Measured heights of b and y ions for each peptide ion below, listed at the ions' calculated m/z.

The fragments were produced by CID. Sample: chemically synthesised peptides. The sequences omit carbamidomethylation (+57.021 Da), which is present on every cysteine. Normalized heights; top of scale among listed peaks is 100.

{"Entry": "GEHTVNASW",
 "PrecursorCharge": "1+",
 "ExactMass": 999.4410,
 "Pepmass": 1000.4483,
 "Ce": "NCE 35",
 "mz": [292.129, 324.130, 363.166, 425.178, 477.209, 524.246, 576.278, 638.289, 677.325, 709.326, 796.358, 814.384],
 "intensity": [1, 5, 1, 17, 2, 26, 1, 29, 4, 100, 98, 36],
 "ann": ["y2", "b3", "y3", "b4", "y4", "b5", "y5", "b6", "y6", "b7", "b8", "y7"]}

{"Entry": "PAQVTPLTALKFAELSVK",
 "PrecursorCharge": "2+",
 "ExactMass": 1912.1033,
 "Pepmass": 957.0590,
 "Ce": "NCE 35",
 "mz": [297.156, 333.213, 396.224, 446.297, 497.272, 553.334, 575.340, 594.325, 603.858, 634.374, 646.377, 660.400, 707.409, 708.927, 734.414, 759.451, 790.956, 793.445, 808.456, 834.472, 873.014, 879.493, 884.006, 908.533, 921.540, 992.578, 1034.625, 1105.662, 1120.672, 1206.709, 1267.741, 1319.793, 1338.778, 1416.846, 1467.821, 1517.894, 1580.905, 1616.962, 1667.937, 1745.021, 1767.005],
 "intensity": [12, 2, 7, 5, 14, 1, 4, 2, 1, 1, 3, 1, 3, 5, 2, 5, 3, 11, 18, 2, 19, 6, 3, 10, 10, 5, 8, 10, 3, 10, 2, 3, 3, 100, 7, 28, 5, 7, 2, 1, 3],
 "ann": ["b3", "y3", "b4", "y4", "b5", "y10++", "y5", "b6", "y11++", "b12++", "y6", "y12++", "b7", "y13++", "b14++", "y14++", "b15++", "y7", "b8", "b16++", "y16++", "b9", "b17++", "y17++", "y8", "b10", "y9", "y10", "b11", "y11", "b12", "y12", "b13", "y13", "b14", "y14", "b15", "y15", "b16", "y16", "b17"]}

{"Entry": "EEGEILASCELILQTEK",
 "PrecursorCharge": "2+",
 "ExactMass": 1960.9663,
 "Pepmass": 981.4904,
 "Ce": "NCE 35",
 "mz": [276.155, 316.114, 377.203, 445.157, 487.282, 505.262, 558.241, 567.297, 618.346, 646.332, 671.325, 702.874, 731.430, 742.362, 759.416, 823.937, 829.394, 844.514, 852.448, 973.556, 989.424, 1118.467, 1133.587, 1220.619, 1231.551, 1291.656, 1344.635, 1404.740, 1457.719, 1517.824, 1585.778, 1646.867, 1686.825, 1703.888, 1815.868],
 "intensity": [1, 1, 23, 5, 7, 23, 9, 2, 66, 1, 12, 1, 27, 21, 8, 1, 9, 14, 5, 15, 1, 6, 28, 100, 20, 88, 33, 59, 21, 8, 16, 1, 3, 1, 2],
 "ann": ["y2", "b3", "y3", "b4", "y8++", "y4", "b5", "y9++", "y5", "y11++", "b6", "y12++", "y6", "b7", "y13++", "y14++", "b8", "y7", "y15++", "y8", "b9", "b10", "y9", "y10", "b11", "y11", "b12", "y12", "b13", "y13", "b14", "y14", "b15", "y15", "b16"]}

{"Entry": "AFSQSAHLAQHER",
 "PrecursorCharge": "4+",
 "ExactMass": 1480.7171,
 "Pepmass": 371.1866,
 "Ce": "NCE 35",
 "mz": [152.584, 175.119, 190.431, 219.113, 221.114, 251.805, 285.143, 297.491, 304.162, 306.145, 321.170, 350.181, 365.169, 377.204, 392.867, 421.878, 434.203, 436.542, 441.220, 445.733, 457.230, 470.901, 481.252, 521.235, 521.259, 524.768, 569.279, 588.797, 589.789, 592.273, 632.313, 640.316, 705.847, 753.400, 890.459],
 "intensity": [1, 1, 1, 8, 1, 1, 1, 1, 1, 1, 1, 1, 1, 1, 1, 100, 1, 1, 1, 1, 1, 11, 1, 1, 1, 7, 1, 1, 1, 1, 1, 1, 1, 1, 1],
 "ann": ["y2++", "y1", "y4+++", "b2", "y3++", "y6+++", "y4++", "y7+++", "y2", "b3", "y8+++", "y9+++", "b7++", "y6++", "y10+++", "y11+++", "b4", "b12+++", "y3", "y7++", "b9++", "y12+++", "y8++", "b5", "b10++", "y9++", "y4", "y10++", "b11++", "b6", "y11++", "y5", "y12++", "y6", "y7"]}

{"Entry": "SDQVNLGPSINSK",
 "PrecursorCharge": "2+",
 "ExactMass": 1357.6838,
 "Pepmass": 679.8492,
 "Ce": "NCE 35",
 "mz": [203.066, 234.145, 323.182, 331.125, 348.188, 408.235, 430.193, 461.272, 465.256, 514.790, 544.236, 548.304, 578.820, 636.333, 645.357, 657.320, 702.378, 714.342, 811.394, 815.462, 898.427, 929.505, 1011.511, 1028.573, 1125.553, 1156.632, 1212.585],
 "intensity": [1, 3, 1, 9, 14, 1, 12, 3, 1, 1, 7, 1, 13, 1, 39, 45, 100, 8, 1, 22, 1, 42, 9, 11, 5, 1, 3],
 "ann": ["b2", "y2", "y6++", "b3", "y3", "y8++", "b4", "y4", "y9++", "y10++", "b5", "y5", "y11++", "y12++", "y6", "b6", "y7", "b7", "b8", "y8", "b9", "y9", "b10", "y10", "b11", "y11", "b12"]}

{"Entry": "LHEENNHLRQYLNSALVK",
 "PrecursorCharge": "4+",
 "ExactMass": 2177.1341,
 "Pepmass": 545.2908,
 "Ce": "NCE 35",
 "mz": [180.136, 246.181, 251.150, 255.121, 259.171, 292.132, 312.143, 316.192, 359.265, 369.164, 380.193, 381.860, 424.546, 430.302, 435.594, 437.694, 454.266, 478.901, 481.281, 494.236, 509.235, 516.595, 517.334, 518.295, 519.295, 554.610, 557.309, 572.286, 583.620, 596.346, 600.323, 607.299, 623.278, 631.377, 636.316, 643.338, 644.994, 652.888, 689.024, 717.847, 721.417, 737.321, 744.461, 774.389, 778.439, 831.411, 835.460, 874.380, 899.982, 907.525, 910.445, 964.503, 966.987, 987.464, 1035.583, 1143.565],
 "intensity": [1, 2, 13, 1, 1, 1, 1, 1, 2, 1, 3, 1, 4, 5, 1, 5, 2, 15, 7, 3, 5, 9, 100, 12, 8, 4, 5, 3, 10, 9, 6, 6, 5, 30, 4, 81, 5, 23, 22, 14, 7, 4, 4, 4, 2, 3, 2, 1, 1, 1, 11, 1, 9, 1, 1, 1],
 "ann": ["y3++", "y2", "b2", "b4++", "y5++", "b7+++", "b5++", "y6++", "y3", "b6++", "b3", "b9+++", "b10+++", "y4", "y11+++", "b7++", "y8++", "b11+++", "y12+++", "b8++", "b4", "b12+++", "y5", "y9++", "y13+++", "b13+++", "y14+++", "b9++", "b14+++", "y10++", "y15+++", "b15+++", "b5", "y6", "b10++", "y16+++", "b16+++", "y11++", "y17+++", "b11++", "y12++", "b6", "y7", "b12++", "y13++", "b13++", "y14++", "b7", "y15++", "y8", "b15++", "y16++", "b16++", "b8", "y9", "b9"]}

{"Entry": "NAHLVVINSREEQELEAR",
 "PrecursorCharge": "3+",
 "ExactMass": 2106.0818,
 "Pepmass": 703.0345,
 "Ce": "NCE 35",
 "mz": [246.156, 268.153, 309.166, 323.146, 373.196, 374.229, 375.199, 431.251, 436.230, 474.767, 488.283, 502.238, 535.299, 552.817, 580.289, 617.325, 617.339, 623.805, 634.367, 680.826, 681.860, 737.368, 745.384, 745.889, 747.451, 786.902, 810.410, 836.437, 861.494, 866.952, 874.427, 892.979, 931.474, 948.526, 961.508, 966.992, 997.027, 1003.469, 1104.627, 1159.570, 1233.670, 1246.602, 1360.645, 1362.712],
 "intensity": [5, 2, 1, 8, 2, 1, 1, 2, 9, 1, 5, 2, 9, 4, 3, 13, 13, 7, 6, 72, 44, 22, 7, 7, 4, 46, 4, 100, 3, 3, 4, 95, 11, 3, 18, 2, 1, 2, 2, 1, 1, 1, 1, 1],
 "ann": ["y2", "b5++", "y5++", "b3", "y6++", "b7++", "y3", "b8++", "b4", "b9++", "y4", "y8++", "b5", "b10++", "y9++", "y5", "b11++", "y10++", "b6", "y11++", "b12++", "y12++", "y6", "b13++", "b7", "y13++", "b14++", "y14++", "b8", "b15++", "y7", "y15++", "b16++", "b9", "y16++", "b17++", "y17++", "y8", "b10", "y9", "b11", "y10", "y11", "b12"]}

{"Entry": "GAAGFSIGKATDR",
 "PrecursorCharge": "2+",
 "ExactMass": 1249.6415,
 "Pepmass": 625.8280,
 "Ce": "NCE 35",
 "mz": [175.119, 200.103, 257.124, 290.146, 324.177, 380.719, 391.194, 395.216, 404.193, 424.235, 462.231, 481.259, 491.225, 497.769, 526.280, 561.799, 590.326, 597.317, 604.309, 647.347, 661.330, 760.431, 789.425, 847.463, 860.462, 961.510, 994.532, 1051.553, 1076.537, 1122.590],
 "intensity": [1, 2, 6, 4, 1, 3, 8, 1, 9, 12, 33, 1, 10, 20, 53, 70, 22, 11, 9, 100, 3, 39, 5, 92, 9, 3, 11, 13, 26, 3],
 "ann": ["y1", "b3", "b4", "y2", "y6++", "y7++", "y3", "b9++", "b5", "y8++", "y4", "b11++", "b6", "y9++", "y10++", "y11++", "y5", "y12++", "b7", "y6", "b8", "y7", "b9", "y8", "b10", "b11", "y9", "y10", "b12", "y11"]}

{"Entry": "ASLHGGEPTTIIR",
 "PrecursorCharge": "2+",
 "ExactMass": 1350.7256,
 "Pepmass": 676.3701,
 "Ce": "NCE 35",
 "mz": [262.135, 272.160, 288.203, 350.721, 375.182, 401.287, 409.219, 466.241, 472.264, 476.230, 502.335, 523.262, 532.772, 540.793, 589.314, 597.336, 603.382, 640.852, 652.305, 700.435, 749.358, 829.478, 850.405, 886.499, 943.521, 951.453, 1064.537, 1080.580, 1177.621, 1193.664],
 "intensity": [1, 1, 2, 1, 1, 2, 18, 8, 1, 1, 2, 4, 1, 100, 1, 15, 1, 7, 27, 52, 1, 6, 1, 31, 98, 1, 3, 7, 5, 1],
 "ann": ["b6++", "b3", "y2", "y6++", "b8++", "y3", "b4", "b5", "y9++", "b10++", "y4", "b6", "b11++", "y10++", "b12++", "y11++", "y5", "y12++", "b7", "y6", "b8", "y7", "b9", "y8", "y9", "b10", "b11", "y10", "b12", "y11"]}

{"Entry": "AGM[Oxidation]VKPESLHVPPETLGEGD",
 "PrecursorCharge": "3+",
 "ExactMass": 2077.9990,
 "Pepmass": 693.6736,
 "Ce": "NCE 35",
 "mz": [252.136, 276.101, 320.109, 365.184, 375.170, 377.130, 408.700, 465.242, 490.214, 503.265, 533.771, 575.772, 583.305, 591.262, 600.317, 631.832, 632.314, 675.830, 680.358, 720.305, 729.360, 740.352, 744.879, 788.878, 795.403, 816.392, 817.357, 851.945, 852.926, 880.456, 902.460, 914.410, 929.476, 944.977, 975.977, 1013.479, 1066.535, 1150.537, 1165.603],
 "intensity": [1, 1, 2, 1, 1, 8, 1, 1, 5, 1, 5, 2, 16, 6, 2, 6, 6, 17, 2, 1, 1, 1, 21, 2, 26, 1, 1, 100, 30, 33, 4, 4, 1, 71, 1, 1, 1, 1, 2],
 "ann": ["b5++", "b3", "y3", "b7++", "b4", "y4", "b8++", "b9++", "y5", "b5", "b10++", "y11++", "b11++", "y6", "b6", "b12++", "y12++", "y13++", "b13++", "y7", "b7", "y14++", "b14++", "y15++", "b15++", "b8", "y8", "b16++", "y16++", "b17++", "y17++", "y9", "b9", "b18++", "y18++", "y10", "b10", "y11", "b11"]}

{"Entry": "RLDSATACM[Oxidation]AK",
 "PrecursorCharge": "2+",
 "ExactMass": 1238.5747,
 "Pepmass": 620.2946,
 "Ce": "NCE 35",
 "mz": [218.150, 270.192, 272.148, 349.154, 358.190, 365.185, 384.673, 385.219, 438.206, 472.251, 511.723, 525.216, 542.244, 543.289, 596.253, 644.336, 697.301, 715.373, 768.338, 855.370, 875.404, 970.397, 1022.439, 1083.481, 1093.476],
 "intensity": [12, 11, 1, 3, 7, 6, 1, 100, 5, 5, 7, 18, 6, 22, 12, 15, 13, 45, 4, 86, 33, 14, 24, 6, 36],
 "ann": ["y2", "b2", "b5++", "y6++", "b7++", "y3", "y7++", "b3", "b8++", "b4", "b9++", "y4", "y10++", "b5", "y5", "b6", "y6", "b7", "y7", "y8", "b8", "y9", "b9", "y10", "b10"]}

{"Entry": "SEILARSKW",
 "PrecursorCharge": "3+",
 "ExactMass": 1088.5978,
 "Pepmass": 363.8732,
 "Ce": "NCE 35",
 "mz": [205.097, 217.082, 288.666, 324.185, 330.166, 333.192, 335.698, 380.727, 420.224, 437.269, 443.250, 443.261, 501.790, 514.287, 647.362, 670.388, 760.446],
 "intensity": [1, 18, 1, 2, 1, 1, 2, 11, 1, 100, 1, 1, 5, 1, 1, 1, 1],
 "ann": ["y1", "b2", "y4++", "y5++", "b3", "y2", "b6++", "y6++", "y3", "y7++", "b4", "b8++", "y8++", "b5", "y5", "b6", "y6"]}